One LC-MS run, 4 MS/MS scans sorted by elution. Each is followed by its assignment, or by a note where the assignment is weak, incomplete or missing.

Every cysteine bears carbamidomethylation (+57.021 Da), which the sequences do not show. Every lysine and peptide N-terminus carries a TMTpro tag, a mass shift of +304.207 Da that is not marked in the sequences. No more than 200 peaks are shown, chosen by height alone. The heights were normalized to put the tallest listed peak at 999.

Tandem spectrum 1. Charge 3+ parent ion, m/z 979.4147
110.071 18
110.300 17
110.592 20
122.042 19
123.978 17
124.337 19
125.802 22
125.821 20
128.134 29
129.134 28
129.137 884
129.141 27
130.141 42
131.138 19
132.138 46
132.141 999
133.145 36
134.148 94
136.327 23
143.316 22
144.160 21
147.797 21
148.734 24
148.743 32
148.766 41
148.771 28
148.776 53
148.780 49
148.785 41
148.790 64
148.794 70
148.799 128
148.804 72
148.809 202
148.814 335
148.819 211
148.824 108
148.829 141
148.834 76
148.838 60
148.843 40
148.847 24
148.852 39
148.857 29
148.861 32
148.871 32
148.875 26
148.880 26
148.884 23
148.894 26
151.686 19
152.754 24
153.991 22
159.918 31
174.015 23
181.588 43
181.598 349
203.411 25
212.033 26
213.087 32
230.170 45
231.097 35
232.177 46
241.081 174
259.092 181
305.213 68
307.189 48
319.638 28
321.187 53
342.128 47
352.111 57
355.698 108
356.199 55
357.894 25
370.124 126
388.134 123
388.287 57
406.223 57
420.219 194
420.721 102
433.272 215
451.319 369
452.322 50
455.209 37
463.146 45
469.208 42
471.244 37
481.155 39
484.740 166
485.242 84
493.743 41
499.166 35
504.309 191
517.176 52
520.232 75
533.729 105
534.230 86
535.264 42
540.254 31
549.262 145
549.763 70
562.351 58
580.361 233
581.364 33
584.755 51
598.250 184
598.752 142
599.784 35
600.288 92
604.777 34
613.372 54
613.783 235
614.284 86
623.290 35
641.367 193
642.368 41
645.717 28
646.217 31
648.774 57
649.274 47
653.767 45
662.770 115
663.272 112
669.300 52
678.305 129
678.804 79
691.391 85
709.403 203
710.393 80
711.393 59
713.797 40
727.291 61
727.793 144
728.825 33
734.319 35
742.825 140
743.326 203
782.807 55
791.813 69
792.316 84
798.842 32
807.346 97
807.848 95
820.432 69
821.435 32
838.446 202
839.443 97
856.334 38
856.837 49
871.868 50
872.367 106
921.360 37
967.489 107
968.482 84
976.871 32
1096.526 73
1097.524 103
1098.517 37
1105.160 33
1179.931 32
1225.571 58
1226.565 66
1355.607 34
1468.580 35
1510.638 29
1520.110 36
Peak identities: 433.272 b1 +Q, 504.309 b2 +A, 641.367 b3 +H, 321.187 b3^2, 469.208 b5^2 +S(ph)E, 533.729 b6^2 +E, 598.250 b7^2 +E, 259.092 y2-H2O, 388.134 y3-H2O, 517.176 y4-H2O, 646.217 y5-H2O, 710.393 b4-H3PO4, 355.698 b4-H3PO4^2, 420.219 b5-H3PO4^2, 484.740 b6-H3PO4^2, 1097.524 b7-H3PO4, 549.262 b7-H3PO4^2, 613.372 a3, 691.391 internal-EEK, 820.432 internal-EEEK, 110.071 imm. H, 305.213 cleaved tag, 128.134 tag reporter, 129.134 tag reporter, 129.137 tag reporter, 129.141 tag reporter, 130.141 tag reporter, 131.138 tag reporter, 132.138 tag reporter, 132.141 tag reporter, 133.145 tag reporter, 134.148 tag reporter, 356.199 b4-H3PO4^2 iso1, 420.721 b5-H3PO4^2 iso1, 485.242 b6-H3PO4^2 iso1, 534.230 b6^2 iso1, 549.763 b7-H3PO4^2 iso1, 598.752 b7^2 iso1, 642.368 b3 iso1, 711.393 b4-H3PO4 iso1, 821.435 internal-EEEK iso1
Putative peptide: QAHS(ph)EEEKEEEEEEEEEE (80%) or another sequence or form (20%)

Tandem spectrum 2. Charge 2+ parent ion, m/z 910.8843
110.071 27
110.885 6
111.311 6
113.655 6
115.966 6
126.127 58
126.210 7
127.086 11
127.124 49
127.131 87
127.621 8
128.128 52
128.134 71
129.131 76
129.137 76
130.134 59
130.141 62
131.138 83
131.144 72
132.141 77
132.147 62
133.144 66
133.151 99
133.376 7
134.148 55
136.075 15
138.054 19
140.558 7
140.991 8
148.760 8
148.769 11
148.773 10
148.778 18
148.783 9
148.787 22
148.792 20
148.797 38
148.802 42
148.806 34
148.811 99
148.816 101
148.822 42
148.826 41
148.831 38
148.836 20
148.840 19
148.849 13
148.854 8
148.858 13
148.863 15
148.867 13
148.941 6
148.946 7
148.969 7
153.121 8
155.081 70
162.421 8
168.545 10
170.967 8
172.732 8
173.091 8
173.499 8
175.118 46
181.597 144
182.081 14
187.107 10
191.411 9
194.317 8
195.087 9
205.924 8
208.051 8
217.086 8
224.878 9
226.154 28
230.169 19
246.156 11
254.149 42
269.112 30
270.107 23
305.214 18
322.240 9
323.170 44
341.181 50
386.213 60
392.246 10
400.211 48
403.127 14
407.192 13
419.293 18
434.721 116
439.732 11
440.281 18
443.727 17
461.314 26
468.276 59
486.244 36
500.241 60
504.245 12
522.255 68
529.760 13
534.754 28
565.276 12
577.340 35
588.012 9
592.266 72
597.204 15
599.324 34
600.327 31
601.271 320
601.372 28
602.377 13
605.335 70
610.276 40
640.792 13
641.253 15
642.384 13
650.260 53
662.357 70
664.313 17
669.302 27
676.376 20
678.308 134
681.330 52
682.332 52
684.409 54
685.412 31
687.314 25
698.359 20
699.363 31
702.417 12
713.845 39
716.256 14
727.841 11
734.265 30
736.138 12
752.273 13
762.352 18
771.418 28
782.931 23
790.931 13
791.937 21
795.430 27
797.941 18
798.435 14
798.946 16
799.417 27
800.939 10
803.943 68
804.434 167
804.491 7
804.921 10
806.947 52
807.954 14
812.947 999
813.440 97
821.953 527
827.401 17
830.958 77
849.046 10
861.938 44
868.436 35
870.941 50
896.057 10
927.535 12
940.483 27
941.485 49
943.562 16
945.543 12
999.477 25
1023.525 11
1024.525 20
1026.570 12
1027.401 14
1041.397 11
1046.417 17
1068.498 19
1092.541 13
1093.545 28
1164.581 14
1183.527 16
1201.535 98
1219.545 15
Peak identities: 182.081 y1 +Y, 269.112 y2 +S, 522.255 y5 +PGV, 468.276 b1 +Y, 605.335 b2 +H, 662.357 b3 +G, 799.417 b4 +H, 650.260 b8^2, 407.192 y4-H2O, 504.245 y5-H2O, 868.436 b5-H3PO4, 999.477 b6-H3PO4, 500.241 b6-H3PO4^2, 1201.535 b8-H3PO4, 601.271 b8-H3PO4^2, 641.253 b8-H2O^2, 678.308 b10-H3PO4^2, 727.841 b11-H3PO4^2, 440.281 a1, 577.340 a2, 771.418 a4, 254.149 internal-PGV, 270.107 internal-DPG, 341.181 internal-PGVS, 110.071 imm. H, 136.075 imm. Y, 305.214 cleaved tag, 126.127 tag reporter, 127.124 tag reporter, 127.131 tag reporter, 128.128 tag reporter, 128.134 tag reporter, 129.131 tag reporter, 129.137 tag reporter, 130.134 tag reporter, 130.141 tag reporter, 131.138 tag reporter, 131.144 tag reporter, 132.141 tag reporter, 132.147 tag reporter, 133.144 tag reporter, 133.151 tag reporter, 134.148 tag reporter
Putative peptide: YHGHS(ph)MSDPGVSY (95%) or YHGHSMS(ph)DPGVSY (5%)
Monoisotopic mass: 1819.7561 Da
Explained intensity: 33%
Backbone bonds with an ion: 7 of 12
Cleavage: one end was not made by the enzyme
Order not shown by the fragments: S5-D8, P9-V11

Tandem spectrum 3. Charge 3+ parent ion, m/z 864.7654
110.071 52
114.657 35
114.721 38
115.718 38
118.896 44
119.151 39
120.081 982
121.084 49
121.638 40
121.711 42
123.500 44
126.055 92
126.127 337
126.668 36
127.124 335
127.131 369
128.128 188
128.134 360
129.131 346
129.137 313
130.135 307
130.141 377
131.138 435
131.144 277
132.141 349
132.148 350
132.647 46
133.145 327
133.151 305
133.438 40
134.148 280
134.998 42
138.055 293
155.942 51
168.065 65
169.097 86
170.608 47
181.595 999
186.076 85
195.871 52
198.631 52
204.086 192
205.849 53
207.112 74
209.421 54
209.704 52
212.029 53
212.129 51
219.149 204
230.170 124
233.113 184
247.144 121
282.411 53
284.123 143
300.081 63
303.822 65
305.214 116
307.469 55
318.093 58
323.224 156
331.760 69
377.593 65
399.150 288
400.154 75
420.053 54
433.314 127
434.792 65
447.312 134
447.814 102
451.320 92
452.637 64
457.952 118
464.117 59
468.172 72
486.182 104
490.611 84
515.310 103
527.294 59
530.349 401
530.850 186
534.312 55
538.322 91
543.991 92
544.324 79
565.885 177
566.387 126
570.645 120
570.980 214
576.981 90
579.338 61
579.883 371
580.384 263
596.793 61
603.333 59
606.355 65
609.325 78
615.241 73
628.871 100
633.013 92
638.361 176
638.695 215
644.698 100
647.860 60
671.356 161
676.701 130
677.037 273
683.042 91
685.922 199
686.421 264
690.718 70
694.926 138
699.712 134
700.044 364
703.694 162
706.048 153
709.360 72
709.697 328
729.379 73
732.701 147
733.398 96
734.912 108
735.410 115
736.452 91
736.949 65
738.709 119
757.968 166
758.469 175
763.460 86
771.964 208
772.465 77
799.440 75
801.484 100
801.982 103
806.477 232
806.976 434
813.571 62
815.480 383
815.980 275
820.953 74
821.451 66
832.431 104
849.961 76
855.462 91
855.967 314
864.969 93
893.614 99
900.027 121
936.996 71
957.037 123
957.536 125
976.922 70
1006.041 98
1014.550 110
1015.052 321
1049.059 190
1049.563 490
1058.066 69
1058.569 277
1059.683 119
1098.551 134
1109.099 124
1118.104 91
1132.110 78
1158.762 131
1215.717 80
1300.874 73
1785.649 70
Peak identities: 233.113 y2 +VD, 893.614 b2 +RK, 447.312 b2^2, 579.338 b4^2 +PS(ph), 628.871 b5^2 +V, 734.912 b7^2 +PD, 820.953 b9^2 +TA, 1059.683 b4-H3PO4, 530.349 b4-H3PO4^2, 1158.762 b5-H3PO4, 579.883 b5-H3PO4^2, 685.922 b7-H3PO4^2, 736.452 b8-H3PO4^2, 771.964 b9-H3PO4^2, 815.480 b10-H3PO4^2, 855.462 b10-H2O^2, 957.037 b13-H3PO4^2, 1014.550 b14-H3PO4^2, 1058.066 b15-H3PO4^2, 1098.551 b15-NH3^2, 284.123 internal-PAD, 300.081 internal-DDS-H2O, 318.093 internal-DDS, 399.150 internal-PADD, 486.182 internal-PADDS, 120.081 imm. F, 305.214 cleaved tag, 126.127 tag reporter, 127.124 tag reporter, 127.131 tag reporter, 128.128 tag reporter, 128.134 tag reporter, 129.131 tag reporter, 129.137 tag reporter, 130.135 tag reporter, 130.141 tag reporter, 131.138 tag reporter, 131.144 tag reporter, 132.141 tag reporter, 132.148 tag reporter, 133.145 tag reporter, 133.151 tag reporter, 134.148 tag reporter, 121.084 imm. F iso1, 400.154 internal-PADD iso1, 447.814 b2^2 iso1, 530.850 b4-H3PO4^2 iso1, 580.384 b5-H3PO4^2 iso1, 686.421 b7-H3PO4^2 iso1, 735.410 b7^2 iso1, 736.949 b8-H3PO4^2 iso1, 772.465 b9-H3PO4^2 iso1, 815.980 b10-H3PO4^2 iso1, 821.451 b9^2 iso1, 957.536 b13-H3PO4^2 iso1
Putative peptide: RKPS(ph)VPDTASPADDSFVD (99%)
Monoisotopic mass: 2591.2766 Da
Explained intensity: 47%
Backbone bonds with an ion: 6 of 17
Cleavage: one end was not made by the enzyme
Order not shown by the fragments: R1-K2, P3-S4, P6-D7, T8-A9, S10-F16, V17-D18

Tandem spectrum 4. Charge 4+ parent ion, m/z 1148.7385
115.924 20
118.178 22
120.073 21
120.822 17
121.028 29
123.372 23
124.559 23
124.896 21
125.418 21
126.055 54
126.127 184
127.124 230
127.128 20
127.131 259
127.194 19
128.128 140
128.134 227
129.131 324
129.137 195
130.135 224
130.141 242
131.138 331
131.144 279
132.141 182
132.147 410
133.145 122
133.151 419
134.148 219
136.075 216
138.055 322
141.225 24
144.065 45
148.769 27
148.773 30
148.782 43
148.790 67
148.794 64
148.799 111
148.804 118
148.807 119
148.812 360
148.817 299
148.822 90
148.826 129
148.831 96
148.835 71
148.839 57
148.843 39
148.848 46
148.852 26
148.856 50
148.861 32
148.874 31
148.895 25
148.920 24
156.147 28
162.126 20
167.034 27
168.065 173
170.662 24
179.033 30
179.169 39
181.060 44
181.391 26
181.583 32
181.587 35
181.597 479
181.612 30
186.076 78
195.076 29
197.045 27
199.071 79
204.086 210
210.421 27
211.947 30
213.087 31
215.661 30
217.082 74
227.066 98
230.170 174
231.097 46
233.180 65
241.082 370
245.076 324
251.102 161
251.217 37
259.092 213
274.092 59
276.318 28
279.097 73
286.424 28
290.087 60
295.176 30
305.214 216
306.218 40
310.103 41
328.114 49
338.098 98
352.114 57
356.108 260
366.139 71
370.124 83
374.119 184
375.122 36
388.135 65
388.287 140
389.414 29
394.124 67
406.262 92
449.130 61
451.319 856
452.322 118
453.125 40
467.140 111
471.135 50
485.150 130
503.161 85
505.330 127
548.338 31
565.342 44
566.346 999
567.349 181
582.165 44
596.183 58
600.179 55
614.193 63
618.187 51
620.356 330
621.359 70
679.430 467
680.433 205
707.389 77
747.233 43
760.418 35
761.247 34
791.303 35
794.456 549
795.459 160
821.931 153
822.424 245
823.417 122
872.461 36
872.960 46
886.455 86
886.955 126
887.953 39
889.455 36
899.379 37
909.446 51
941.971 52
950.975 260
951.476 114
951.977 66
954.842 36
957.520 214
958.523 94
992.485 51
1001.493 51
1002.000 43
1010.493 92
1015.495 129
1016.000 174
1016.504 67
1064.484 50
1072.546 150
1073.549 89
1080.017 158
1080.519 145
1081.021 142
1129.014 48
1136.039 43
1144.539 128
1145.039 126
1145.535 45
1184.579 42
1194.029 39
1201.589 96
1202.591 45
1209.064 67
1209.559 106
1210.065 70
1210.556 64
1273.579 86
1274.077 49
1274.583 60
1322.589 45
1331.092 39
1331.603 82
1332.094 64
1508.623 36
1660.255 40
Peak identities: 451.319 y1 +K, 566.346 y2 +D, 679.430 y3 +L, 794.456 y4 +D, 957.520 y5 +Y, 1072.546 y6 +D, 1201.589 y7 +E, 406.262 b1 +T, 505.330 b2 +V, 620.356 b3 +D, 707.389 b4 +S, 909.446 b6 +DS, 1010.493 b7 +T, 1064.484 b13^2, 1129.014 b14^2 +E, 548.338 y2-H2O, 992.485 b7-H2O, 821.931 b10-H3PO4^2, 886.455 b11-H3PO4^2, 950.975 b12-H3PO4^2, 1015.495 b13-H3PO4^2, 1080.017 b14-H3PO4^2, 1144.539 b15-H3PO4^2, 1209.064 b16-H3PO4^2, 1273.579 b17-H3PO4^2, 1331.092 b18-H3PO4^2, 217.082 internal-ED-CO, 227.066 internal-ED-H2O, 231.097 internal-EE-CO, 241.082 internal-EE-H2O, 245.076 internal-ED, 251.102 internal-DY-CO, 259.092 internal-EE, 279.097 internal-DY, 356.108 internal-EED-H2O, 370.124 internal-EEE-H2O, 374.119 internal-EED, 388.135 internal-EEE, 394.124 internal-DYD, 503.161 internal-EEED, 136.075 imm. Y, 305.214 cleaved tag, 126.127 tag reporter, 127.124 tag reporter, 127.128 tag reporter, 127.131 tag reporter, 128.128 tag reporter, 128.134 tag reporter, 129.131 tag reporter, 129.137 tag reporter, 130.135 tag reporter, 130.141 tag reporter, 131.138 tag reporter, 131.144 tag reporter, 132.141 tag reporter, 132.147 tag reporter, 133.145 tag reporter, 133.151 tag reporter, 134.148 tag reporter, 306.218 cleaved tag iso1, 375.122 internal-EED iso1, 452.322 y1 iso1, 567.349 y2 iso1, 621.359 b3 iso1, 680.433 y3 iso1, 795.459 y4 iso1, 886.955 b11-H3PO4^2 iso1, 951.476 b12-H3PO4^2 iso1, 951.977 b12-H3PO4^2 iso2, 958.523 y5 iso1, 1016.000 b13-H3PO4^2 iso1, 1016.504 b13-H3PO4^2 iso2, 1073.549 y6 iso1, 1080.519 b14-H3PO4^2 iso1, 1081.021 b14-H3PO4^2 iso2, 1145.039 b15-H3PO4^2 iso1, 1145.535 b15-H3PO4^2 iso2, 1202.591 y7 iso1, 1209.559 b16-H3PO4^2 iso1, 1210.065 b16-H3PO4^2 iso2, 1274.077 b17-H3PO4^2 iso1, 1274.583 b17-H3PO4^2 iso2, 1331.603 b18-H3PO4^2 iso1, 1332.094 b18-H3PO4^2 iso2
Putative peptide: TVDSDSTMS(ph)KEEEEEEEDEEDEEEDYDLDK at M+1 (90%) or TVDSDST(ph)MSKEEEEEEEDEEDEEEDYDLDK at M+1 (5%)
Monoisotopic mass: 4589.9357 Da
Explained intensity: 67%
Backbone bonds with an ion: 15 of 29
Order not shown by the fragments: D5-S6, M8-E13, E15-E23

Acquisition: Species: Mus musculus. Sample conditions: strain: Collaborative Cross strains (mixed in multiplex); material: heart; treatment: fasted 6 hours; extract: Fe-NTA phosphopeptide enrichment; multiplexed samples: male and female mice of 58 Collaborative Cross strains plus pooled reference. Protease used: trypsin. Fragmentation = HCD.